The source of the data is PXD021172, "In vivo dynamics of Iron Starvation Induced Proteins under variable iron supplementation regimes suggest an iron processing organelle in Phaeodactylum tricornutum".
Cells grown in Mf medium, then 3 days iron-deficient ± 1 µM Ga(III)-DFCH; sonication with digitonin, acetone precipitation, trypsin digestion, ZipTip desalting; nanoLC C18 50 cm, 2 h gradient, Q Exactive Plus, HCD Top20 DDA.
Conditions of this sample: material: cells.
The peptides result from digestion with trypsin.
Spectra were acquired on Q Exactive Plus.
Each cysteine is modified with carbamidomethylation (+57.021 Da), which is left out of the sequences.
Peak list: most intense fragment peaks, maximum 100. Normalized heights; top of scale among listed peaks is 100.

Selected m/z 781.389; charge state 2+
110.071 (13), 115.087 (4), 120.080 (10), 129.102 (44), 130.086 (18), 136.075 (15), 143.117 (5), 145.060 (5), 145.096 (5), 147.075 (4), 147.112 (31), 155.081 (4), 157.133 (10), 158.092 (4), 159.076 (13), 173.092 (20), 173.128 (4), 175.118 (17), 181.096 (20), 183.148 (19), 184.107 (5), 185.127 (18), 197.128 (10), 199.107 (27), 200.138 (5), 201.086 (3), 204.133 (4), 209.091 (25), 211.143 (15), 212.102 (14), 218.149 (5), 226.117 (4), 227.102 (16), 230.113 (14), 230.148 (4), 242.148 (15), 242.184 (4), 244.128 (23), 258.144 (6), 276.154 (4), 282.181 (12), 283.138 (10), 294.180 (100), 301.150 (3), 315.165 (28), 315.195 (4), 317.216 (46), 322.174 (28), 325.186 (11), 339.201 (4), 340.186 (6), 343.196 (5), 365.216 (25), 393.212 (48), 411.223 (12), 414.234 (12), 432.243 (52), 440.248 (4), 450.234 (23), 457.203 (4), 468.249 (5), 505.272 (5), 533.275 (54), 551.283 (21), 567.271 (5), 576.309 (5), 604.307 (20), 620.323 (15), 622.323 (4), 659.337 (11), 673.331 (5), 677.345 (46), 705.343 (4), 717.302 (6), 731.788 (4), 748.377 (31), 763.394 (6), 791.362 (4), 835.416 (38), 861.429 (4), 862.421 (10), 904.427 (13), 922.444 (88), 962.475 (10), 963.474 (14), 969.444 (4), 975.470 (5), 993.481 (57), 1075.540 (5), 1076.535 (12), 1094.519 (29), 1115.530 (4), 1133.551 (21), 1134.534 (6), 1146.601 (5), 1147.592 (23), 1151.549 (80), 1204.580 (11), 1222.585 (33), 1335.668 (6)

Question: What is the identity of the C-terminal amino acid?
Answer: K, that is, lysine.

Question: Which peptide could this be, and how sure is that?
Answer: EPLAGTASSAGSTN[Deamidated]GIK 99%

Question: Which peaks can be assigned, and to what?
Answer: 147.112 y1; 317.216 y3; 432.243 y4; 620.323 y6; 677.345 y7; 748.377 y8; 835.416 y9; 922.444 y10; 993.481 y11; 1094.519 y12; 1151.549 y13; 1222.585 y14; 1335.668 y15; 227.102 b2; 340.186 b3; 411.223 b4; 129.102 y1-H2O; 130.086 y1-NH3; 242.184 y2-H2O; 414.234 y4-H2O; 659.337 y7-H2O; 904.427 y10-H2O; 975.470 y11-H2O; 567.271 y13-H2O^2; 1204.580 y14-H2O; 209.091 b2-H2O; 322.174 b3-H2O; 393.212 b4-H2O; 450.234 b5-H2O; 551.283 b6-H2O; 622.323 b7-H2O; 199.107 a2; 145.060 int GS; 145.096 int TA-CO; 155.081 int TA-H2O; 157.133 int LA-CO; 159.076 int GT; 173.092 int TA; 183.148 int PL-CO; 185.127 int LA; 211.143 int PL; 212.102 int AGT-H2O; 230.113 int AGT; 242.148 int LAG; 282.181 int PLA; 301.150 int AGTA; 339.201 int PLAG; 343.196 int LAGT; 440.248 int PLAGT

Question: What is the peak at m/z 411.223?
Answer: The annotation at m/z 411.223 is b4, which stands for the first 4 residues (EPLA), charge 1+.

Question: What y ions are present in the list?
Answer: y1, y3, y4, y6, y7, y8, y9, y10, y11, y12, y13, y14 and y15.

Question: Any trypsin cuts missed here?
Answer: No, none.

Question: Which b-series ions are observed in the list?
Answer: b2, b3 and b4.